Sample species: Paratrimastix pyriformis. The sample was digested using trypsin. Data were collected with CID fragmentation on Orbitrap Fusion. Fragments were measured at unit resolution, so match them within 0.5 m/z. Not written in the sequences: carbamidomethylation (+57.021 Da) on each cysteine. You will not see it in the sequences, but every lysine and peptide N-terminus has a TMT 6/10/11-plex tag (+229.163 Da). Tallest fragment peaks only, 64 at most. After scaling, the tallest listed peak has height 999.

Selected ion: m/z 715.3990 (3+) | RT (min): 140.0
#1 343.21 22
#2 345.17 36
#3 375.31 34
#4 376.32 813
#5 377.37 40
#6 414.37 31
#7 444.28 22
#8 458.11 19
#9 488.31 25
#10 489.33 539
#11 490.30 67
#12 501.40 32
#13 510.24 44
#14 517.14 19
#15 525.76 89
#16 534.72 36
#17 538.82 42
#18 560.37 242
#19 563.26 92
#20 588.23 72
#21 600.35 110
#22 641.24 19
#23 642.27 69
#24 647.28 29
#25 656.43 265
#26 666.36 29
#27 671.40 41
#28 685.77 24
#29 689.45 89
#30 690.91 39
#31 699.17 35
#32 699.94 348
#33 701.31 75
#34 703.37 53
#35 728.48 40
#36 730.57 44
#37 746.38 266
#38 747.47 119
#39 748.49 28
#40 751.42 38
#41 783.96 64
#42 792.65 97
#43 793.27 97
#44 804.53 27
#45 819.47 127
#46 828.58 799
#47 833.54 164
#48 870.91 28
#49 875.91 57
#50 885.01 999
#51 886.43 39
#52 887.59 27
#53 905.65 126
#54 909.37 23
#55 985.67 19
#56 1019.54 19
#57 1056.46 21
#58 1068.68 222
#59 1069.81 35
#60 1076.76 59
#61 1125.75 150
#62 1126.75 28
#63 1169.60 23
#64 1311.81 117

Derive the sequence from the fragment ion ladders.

Given a precursor m/z of 715.3990 and a charge of 3+, the neutral mass equals 2143.175 Da.

For the y series, read from the C-terminus and start from water plus a proton (19.018):
y1 376.32: +357.30 = K(+229.16)
y2 489.33: +113.01 = L/I
y3 560.37: +71.04 = A
y4 689.45: +129.08 = E
y5 746.38: +56.93 = G
y6 833.54: +87.16 = S
y7 1019.54: +186.00 = W
y8 1076.76: +57.22 = G
Subtracting the last y ion from MH+: 1067.42 = an unread stretch

From the N-terminus, the b series, with one proton (1.007) as its origin:
b1 343.21: +342.20 = L/I with the terminal +229.16
b2 414.37: +71.16 = A
b3 501.40: +87.03 = S
b4 600.35: +98.95 = V
b6 804.53: +204.18 = maybe F + G, or G + M(+15.99); order not shown
b7 905.65: +101.12 = T
b8 1068.68: +163.03 = Y
b9 1125.75: +57.07 = G
b10 1311.81: +186.06 = W

From these steps alone: LASV[204.18 Da]TYGWSGEALK. Leu and Ile weigh the same, so both are written L.

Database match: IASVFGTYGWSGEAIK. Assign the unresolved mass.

Gap 204.18 -> FG (204.090)
Calculated mass 2143.172 Da; observed 2143.175 Da.

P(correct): 99%
Assignments: y1 (376.32); y2 (489.33); y3 (560.37); y4 (689.45); y5 (746.38); y6 (833.54); y7 (1019.54); y8 (1076.76); y8++ (538.82); b1 (343.21); b2 (414.37); b3 (501.40); b4 (600.35); b6 (804.53); b7 (905.65); b8 (1068.68); b9 (1125.75); b9++ (563.26); b10 (1311.81); b10++ (656.43); b13++ (793.27); b14++ (828.58); b15++ (885.01); b8-H2O++ (525.76); b13-H2O++ (783.96); b14-H2O++ (819.47); y1 isotope (377.37); y2 isotope (490.30); b8 isotope (1069.81); b9 isotope (1126.75)